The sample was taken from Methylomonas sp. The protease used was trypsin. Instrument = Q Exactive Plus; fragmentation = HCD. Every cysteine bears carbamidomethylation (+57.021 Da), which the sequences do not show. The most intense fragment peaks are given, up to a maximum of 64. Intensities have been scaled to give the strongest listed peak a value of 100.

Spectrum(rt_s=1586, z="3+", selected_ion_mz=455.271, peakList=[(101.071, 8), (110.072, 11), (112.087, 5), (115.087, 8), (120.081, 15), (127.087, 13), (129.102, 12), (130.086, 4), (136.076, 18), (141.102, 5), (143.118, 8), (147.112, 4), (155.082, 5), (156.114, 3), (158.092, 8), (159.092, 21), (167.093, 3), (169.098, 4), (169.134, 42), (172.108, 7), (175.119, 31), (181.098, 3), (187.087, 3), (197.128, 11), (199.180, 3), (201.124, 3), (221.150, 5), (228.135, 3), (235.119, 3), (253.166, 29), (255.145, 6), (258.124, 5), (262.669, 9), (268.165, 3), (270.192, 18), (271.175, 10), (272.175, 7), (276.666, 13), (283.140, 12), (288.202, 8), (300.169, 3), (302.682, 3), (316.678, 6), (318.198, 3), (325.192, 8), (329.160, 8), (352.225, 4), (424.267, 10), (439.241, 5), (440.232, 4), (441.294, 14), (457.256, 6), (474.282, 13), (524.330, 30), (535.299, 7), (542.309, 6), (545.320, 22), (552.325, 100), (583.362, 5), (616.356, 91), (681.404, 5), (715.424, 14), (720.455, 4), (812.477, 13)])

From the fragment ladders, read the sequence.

The precursor ion at m/z 455.271 carries charge 3+, so its neutral mass is 1362.791 Da.

The y ladder begins at 19.018 (water plus a proton) and is read from the C-terminus:
y1 175.119: +156.101 = R
y2 288.202: +113.083 = L/I
y3 474.282: +186.080 = W
y4 545.320: +71.038 = A
y5 616.356: +71.036 = A
y6 715.424: +99.068 = V
y7 812.477: +97.053 = P
Last y ion to whole peptide (MH+): 551.32 = residues not identified by this step

b-ion ladder, read starting at the N-terminus, from a single proton (1.007):
b2 270.192: +269.185 = a gap that fits L/I + R (order open)
b4 424.267: +154.075 = a gap that fits G + P (order open)
b5 552.325: +128.058 = Q

Putting the steps together: <gap 269.185><gap 154.075>QPVAAWLR. This is not a full sequence. L stands for leucine or isoleucine, which have the same mass.

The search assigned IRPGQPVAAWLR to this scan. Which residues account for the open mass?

269.185 Da is IR, whose residues add up to 269.185.
154.075 Da is PG, whose residues add up to 154.074.
The peptide's calculated mass is 1362.788 Da.

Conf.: 99%
Peak labels: 101.071 [imm Q] | 112.087 [imm R-NH3] | 127.087 [b2-NH3^2] | 155.082 [int(PG)] | 158.092 [y1-NH3] | 159.092 [imm W] | 169.134 [int(PV-CO)] | 175.119 [y1] | 197.128 [int(PV)] | 253.166 [b2-NH3] | 258.124 [int(AW)] | 268.165 [int(PVA)] | 270.192 [b2] | 271.175 [y2-NH3] | 276.666 [b5^2] | 283.140 [int(PGQ)] | 288.202 [y2] | 300.169 [y5-NH3^2] | 316.678 [b6-NH3^2] | 325.192 [b6^2] | 329.160 [int(AAW)] | 424.267 [b4] | 439.241 [int(RPGQ)] | 457.256 [y3-NH3] | 474.282 [y3] | 524.330 [a5] | 535.299 [b5-NH3] | 545.320 [y4] | 552.325 [b5] | 616.356 [y5] | 715.424 [y6] | 812.477 [y7]